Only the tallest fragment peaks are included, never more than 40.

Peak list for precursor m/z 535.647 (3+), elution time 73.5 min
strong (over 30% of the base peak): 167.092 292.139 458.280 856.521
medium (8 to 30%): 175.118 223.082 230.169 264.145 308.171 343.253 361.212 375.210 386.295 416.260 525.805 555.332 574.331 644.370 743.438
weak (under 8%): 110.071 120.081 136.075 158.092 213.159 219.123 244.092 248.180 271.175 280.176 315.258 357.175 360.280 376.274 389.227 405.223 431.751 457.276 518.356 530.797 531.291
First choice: [+229.1629]-LDPH[+57.0215]LVLDQLR (strong, 90%)
Modified residues: a TMT 6/10/11-plex tag on the N-terminus and carbamidomethylation on H4; Molecular formula: C69[13C]4H122N19[15N]O20; Intensity explained: 75%; Bond coverage: 9 of 10; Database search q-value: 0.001
Matched peaks: 175.12 [y1]; 416.26 [y3]; 531.29 [y4]; 644.37 [y5]; 743.44 [y6]; 856.52 [y7]; 525.81 [y8 2+]; 574.33 [y9 2+]; 343.25 [b1]; 458.28 [b2]; 555.33 [b3]; 375.21 [b4 2+]; 431.75 [b5 2+]; 158.09 [y1-NH3]; 271.18 [y2-NH3]; 315.26 [a1]; 213.16 [internal LV]; 244.09 [internal DQ]; 264.15 [internal PH[+57.0215]-CO]; 280.18 [internal H[+57.0215]L-CO]; 292.14 [internal PH[+57.0215]]; 308.17 [internal H[+57.0215]L]; 357.18 [internal LDQ]; 405.22 [internal PH[+57.0215]L]; 110.07 [Imm-H]; 230.17 [cleaved tag]

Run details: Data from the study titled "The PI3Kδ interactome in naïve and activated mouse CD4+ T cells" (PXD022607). Sample source (organism): Mus musculus. Protease: trypsin. Acquisition: HCD on Q Exactive Plus.